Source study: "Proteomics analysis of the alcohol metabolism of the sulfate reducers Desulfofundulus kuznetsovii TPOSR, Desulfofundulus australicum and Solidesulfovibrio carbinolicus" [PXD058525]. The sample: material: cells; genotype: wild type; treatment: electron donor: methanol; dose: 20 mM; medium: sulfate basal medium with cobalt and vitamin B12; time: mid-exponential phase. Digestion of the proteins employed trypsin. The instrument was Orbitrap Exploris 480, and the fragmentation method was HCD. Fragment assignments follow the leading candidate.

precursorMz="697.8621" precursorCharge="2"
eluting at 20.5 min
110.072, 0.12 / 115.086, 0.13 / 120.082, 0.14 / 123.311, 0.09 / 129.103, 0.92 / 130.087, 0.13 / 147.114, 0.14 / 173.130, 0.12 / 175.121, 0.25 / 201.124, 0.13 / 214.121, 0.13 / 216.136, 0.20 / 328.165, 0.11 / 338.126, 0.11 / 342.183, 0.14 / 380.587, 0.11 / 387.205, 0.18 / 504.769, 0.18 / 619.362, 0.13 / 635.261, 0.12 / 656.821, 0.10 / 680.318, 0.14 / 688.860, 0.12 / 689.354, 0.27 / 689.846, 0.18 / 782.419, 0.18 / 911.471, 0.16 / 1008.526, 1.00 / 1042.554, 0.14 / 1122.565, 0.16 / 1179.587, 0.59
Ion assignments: 173.13 (internal-TV-CO) | 175.12 (y1) | 201.12 (internal-TV) | 216.14 (b2) | 387.21 (b4) | 504.77 (y8²⁺) | 619.36 (y5) | 688.86 (prec-H2O²⁺) | 689.35 (prec-NH3²⁺) | 782.42 (y6) | 911.47 (y7) | 1008.53 (y8) | 1122.57 (y9) | 1179.59 (y10)
Proposed peptide: SKGNPEYMTVIR
Probability: 0.99
Not ruled out: none
Formula: C60H99N17O19S | Calculated monoisotopic mass: 1393.7024 Da | Precursor error: +5.2 ppm | Share of listed intensity explained: 55% | Observed mass: 1393.710 Da